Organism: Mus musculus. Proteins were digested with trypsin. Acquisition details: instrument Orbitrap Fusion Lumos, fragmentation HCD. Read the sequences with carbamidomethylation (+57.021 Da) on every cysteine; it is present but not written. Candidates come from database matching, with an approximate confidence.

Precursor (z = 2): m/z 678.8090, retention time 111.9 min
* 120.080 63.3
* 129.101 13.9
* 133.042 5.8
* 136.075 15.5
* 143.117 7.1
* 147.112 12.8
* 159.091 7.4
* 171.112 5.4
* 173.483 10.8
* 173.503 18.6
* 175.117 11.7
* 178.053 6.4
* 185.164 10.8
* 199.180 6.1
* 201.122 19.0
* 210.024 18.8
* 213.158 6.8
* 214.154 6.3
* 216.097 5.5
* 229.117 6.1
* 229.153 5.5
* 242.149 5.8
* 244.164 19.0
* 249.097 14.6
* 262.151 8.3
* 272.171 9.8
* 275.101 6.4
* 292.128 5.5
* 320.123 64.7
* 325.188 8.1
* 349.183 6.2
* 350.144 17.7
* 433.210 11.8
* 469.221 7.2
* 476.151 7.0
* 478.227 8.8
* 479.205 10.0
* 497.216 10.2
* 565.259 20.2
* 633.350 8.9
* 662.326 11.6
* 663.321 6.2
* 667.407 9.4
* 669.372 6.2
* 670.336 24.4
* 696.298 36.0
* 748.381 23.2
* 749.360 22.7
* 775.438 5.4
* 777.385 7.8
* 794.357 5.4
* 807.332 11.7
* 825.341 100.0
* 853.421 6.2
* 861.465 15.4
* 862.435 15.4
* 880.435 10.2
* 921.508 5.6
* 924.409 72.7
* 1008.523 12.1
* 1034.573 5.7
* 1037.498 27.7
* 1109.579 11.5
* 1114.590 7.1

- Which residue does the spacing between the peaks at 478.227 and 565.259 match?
  The spacing of 87.032 matches serine (S), whose residue mass is 87.032.

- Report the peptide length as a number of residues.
  12 residues in total.

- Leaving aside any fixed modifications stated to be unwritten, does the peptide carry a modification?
  No, nothing to report.

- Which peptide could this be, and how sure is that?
  1) DGFLVEMSESSR 99%

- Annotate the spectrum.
  120.080: immonium F
175.117: y1
185.164: int LV-CO
201.122: int VE-CO
213.158: int LV
229.117: int VE
262.151: y2
292.128: a3
320.123: b3
349.183: y3
433.210: b4
478.227: y4
565.259: y5
696.298: y6
807.332: y7-H2O
825.341: y7
924.409: y8
1037.498: y9

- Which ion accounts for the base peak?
  m/z 825.341 is labelled y7, which refers to the last 7 residues (EMSESSR), charge 1+.

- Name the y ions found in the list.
  y1, y2, y3, y4, y5, y6, y7, y8 and y9.